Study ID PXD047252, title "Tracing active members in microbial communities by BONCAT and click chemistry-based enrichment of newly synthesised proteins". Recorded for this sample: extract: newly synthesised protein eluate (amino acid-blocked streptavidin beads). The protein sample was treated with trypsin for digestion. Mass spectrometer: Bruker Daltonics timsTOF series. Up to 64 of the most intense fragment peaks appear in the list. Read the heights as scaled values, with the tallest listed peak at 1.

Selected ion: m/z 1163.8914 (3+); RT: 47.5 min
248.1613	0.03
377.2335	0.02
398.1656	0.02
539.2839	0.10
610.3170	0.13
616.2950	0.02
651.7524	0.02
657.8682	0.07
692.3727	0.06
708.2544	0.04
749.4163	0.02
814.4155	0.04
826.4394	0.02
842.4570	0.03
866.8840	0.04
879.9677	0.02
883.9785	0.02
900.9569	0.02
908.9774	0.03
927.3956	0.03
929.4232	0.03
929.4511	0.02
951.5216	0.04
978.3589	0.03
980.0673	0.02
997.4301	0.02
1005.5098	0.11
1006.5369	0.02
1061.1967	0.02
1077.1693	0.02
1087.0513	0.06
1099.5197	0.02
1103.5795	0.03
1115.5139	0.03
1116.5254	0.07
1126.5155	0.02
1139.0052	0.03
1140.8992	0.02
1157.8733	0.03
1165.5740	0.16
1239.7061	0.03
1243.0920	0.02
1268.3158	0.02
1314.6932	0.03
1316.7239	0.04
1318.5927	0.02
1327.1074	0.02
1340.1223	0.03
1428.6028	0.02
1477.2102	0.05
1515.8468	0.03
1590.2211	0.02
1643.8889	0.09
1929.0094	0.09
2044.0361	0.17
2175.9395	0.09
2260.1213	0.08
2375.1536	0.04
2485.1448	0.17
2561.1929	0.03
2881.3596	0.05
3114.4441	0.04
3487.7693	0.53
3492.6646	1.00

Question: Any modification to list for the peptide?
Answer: The answer is no.

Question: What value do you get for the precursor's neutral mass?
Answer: Subtract 1.00728 from the m/z and multiply the result by 3: 3488.652 Da.

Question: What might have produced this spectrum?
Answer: LEELTKQYPIVSIEDGLDESDWDGFAYQTK
Match confidence: almost certain
Runners-up: -

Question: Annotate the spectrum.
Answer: y2 = 248.16; y4 = 539.28; y5 = 610.32; b11++ = 657.87; b12-H2O++ = 692.37; b13-NH3++ = 749.42; y7 = 814.42; b7 = 842.46; b15++ = 879.97; y8 = 929.42; b8 = 1005.51; b19++ = 1087.05; y9 = 1115.51; precursor-H2O+++ = 1157.87; y22++ = 1243.09; y12-H2O = 1428.60; b14 = 1643.89; b17 = 1929.01; b18 = 2044.04; y19 = 2175.94; b20 = 2260.12; b21 = 2375.15; y22 = 2485.14; b22 = 2561.19; b27 = 3114.44

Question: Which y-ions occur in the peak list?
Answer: y2, y4, y5, y7, y8, y9, y19 and y22.

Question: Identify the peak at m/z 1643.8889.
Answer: The signal at m/z 1643.8889 corresponds to b14, namely the first 14 residues (LEELTKQYPIVSIE), charge 1+.